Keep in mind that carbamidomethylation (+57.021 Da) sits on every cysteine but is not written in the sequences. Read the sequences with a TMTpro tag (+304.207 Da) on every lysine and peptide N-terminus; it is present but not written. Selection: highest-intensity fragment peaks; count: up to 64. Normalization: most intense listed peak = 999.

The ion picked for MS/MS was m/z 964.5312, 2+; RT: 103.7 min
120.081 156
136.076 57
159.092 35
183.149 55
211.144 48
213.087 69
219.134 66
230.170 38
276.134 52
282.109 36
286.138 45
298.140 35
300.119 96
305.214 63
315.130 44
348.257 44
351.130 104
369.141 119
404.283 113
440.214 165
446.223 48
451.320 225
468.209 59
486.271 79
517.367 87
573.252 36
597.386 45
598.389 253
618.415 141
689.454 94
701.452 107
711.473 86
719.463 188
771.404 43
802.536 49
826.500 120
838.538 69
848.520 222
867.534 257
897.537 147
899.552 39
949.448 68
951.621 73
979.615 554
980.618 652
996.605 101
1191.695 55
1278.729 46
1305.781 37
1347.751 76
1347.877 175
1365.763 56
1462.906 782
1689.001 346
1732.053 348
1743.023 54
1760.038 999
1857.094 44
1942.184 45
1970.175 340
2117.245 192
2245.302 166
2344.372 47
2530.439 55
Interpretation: VLTTFLPDSSVSGTSL 0.99
PTMs: only the fixed ones | Precursor error: +0.2 ppm | Matched intensity: 32% | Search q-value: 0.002 | Species: Rattus norvegicus | Residues whose order the peaks leave open: F5-L6, P7-D8, V11-T14, S15-L16
Fragment annotation:
980.618  b6 M+1
979.615  b6
848.520  b5-H2O
719.463  b4
120.081  immonium F
618.415  b3
404.283  b1
701.452  b4-H2O
300.119  internal-PDS
517.367  b2
1347.751  b10-H2O
951.621  a6
949.448  y10
219.134  y2
305.214  intact tag
1365.763  b10
1191.695  b8
446.223  y5-H2O
1278.729  b9
282.109  internal-PDS-H2O
573.252  internal-PDSSVS

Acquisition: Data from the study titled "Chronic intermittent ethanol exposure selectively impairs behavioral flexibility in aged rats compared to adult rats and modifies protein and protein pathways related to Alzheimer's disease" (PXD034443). Taxon: Rattus norvegicus. Sample details: material: hippocampus; time: aged (70 weeks old at start); tmt mix: ethanol gavage and water gavage rats; fraction: 13. The digestion used trypsin. Instrument = Q Exactive HF.